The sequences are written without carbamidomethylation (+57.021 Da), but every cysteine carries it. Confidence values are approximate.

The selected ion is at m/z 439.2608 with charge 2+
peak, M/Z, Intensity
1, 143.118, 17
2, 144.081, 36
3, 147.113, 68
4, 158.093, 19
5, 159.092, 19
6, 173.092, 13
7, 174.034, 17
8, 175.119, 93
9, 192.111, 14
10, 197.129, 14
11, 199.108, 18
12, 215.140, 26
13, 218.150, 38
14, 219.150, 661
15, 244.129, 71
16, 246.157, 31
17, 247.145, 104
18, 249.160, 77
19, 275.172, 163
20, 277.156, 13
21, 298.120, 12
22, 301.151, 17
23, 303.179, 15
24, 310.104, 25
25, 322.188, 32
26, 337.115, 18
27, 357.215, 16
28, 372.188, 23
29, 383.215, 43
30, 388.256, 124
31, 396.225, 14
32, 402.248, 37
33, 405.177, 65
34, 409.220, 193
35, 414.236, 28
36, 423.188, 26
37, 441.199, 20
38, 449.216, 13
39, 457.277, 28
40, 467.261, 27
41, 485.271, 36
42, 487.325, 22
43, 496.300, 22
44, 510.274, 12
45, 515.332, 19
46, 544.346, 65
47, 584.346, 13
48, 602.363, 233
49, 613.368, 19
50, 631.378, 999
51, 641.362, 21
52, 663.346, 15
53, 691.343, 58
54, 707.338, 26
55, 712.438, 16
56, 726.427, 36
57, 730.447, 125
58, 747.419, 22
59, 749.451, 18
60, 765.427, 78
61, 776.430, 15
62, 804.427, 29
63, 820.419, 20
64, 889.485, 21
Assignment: FVSGVLGAK
Assignment confidence: confident
Chemical formula: C41H68N10O11; Theoretical neutral mass: 876.5069 Da; Protein's organism: Chlamydomonas reinhardtii; Measured neutral mass: 876.507 Da; Order taken from the database: none
Annotated peaks: 147.113 is y1; 218.150 is y2; 275.172 is y3; 388.256 is y4; 487.325 is y5; 544.346 is y6; 631.378 is y7; 730.447 is y8; 247.145 is b2; 613.368 is y7-18; 712.438 is y8-18; 357.215 is y8-17(2+); 219.150 is a2; 244.129 is int(VSG)

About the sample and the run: Taxonomy: Chlamydomonas reinhardtii. The protease here was trypsin. Acquired on Orbitrap Exploris 480.